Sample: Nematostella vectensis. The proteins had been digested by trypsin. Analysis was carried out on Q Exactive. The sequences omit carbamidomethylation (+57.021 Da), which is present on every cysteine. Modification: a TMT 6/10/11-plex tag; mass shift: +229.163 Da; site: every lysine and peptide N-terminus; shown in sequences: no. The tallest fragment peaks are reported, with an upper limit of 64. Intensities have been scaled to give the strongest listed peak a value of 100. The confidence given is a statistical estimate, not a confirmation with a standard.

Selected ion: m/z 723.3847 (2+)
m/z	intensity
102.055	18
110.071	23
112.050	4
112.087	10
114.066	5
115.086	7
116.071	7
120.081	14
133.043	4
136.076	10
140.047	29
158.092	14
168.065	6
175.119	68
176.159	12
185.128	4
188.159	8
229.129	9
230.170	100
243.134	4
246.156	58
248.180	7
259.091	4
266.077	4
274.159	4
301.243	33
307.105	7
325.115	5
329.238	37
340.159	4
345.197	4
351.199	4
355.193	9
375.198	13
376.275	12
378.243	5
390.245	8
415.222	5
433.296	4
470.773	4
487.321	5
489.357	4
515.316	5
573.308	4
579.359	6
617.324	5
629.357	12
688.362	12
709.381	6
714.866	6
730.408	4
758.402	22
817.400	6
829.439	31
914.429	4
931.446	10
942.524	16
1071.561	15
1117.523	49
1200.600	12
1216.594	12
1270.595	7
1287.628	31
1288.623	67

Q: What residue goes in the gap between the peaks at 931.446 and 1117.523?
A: Difference 186.077, in line with tryptophan (W) (residue mass 186.079).

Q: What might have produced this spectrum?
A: VWNEALEEAR
Assignment confidence: very high
Other contenders: nothing close

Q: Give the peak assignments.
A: 230.170 tag ion, 175.119 y1, 246.156 y2, 1117.523 y9, 329.238 b1, 301.243 a1, 829.439 b5, 758.402 b4, 102.055 imm. E, 942.524 b6, 1071.561 b7, 158.092 y1-NH3, 375.198 y3, 1200.600 b8, 688.362 y6, 629.357 b3, 931.446 y8, 112.087 imm. R-NH3, 229.129 y2-NH3, 714.866 prec-NH3++, 817.400 y7, 515.316 b2, 487.321 a2, 617.324 y5, 259.091 int. EE, 243.134 int. LE, 185.128 int. AL, 730.408 a4

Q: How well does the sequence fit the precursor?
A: The error is +2.4 ppm relative to the theoretical m/z of 723.3829.

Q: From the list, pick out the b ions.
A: b1, b2, b3, b4, b5, b6, b7 and b8.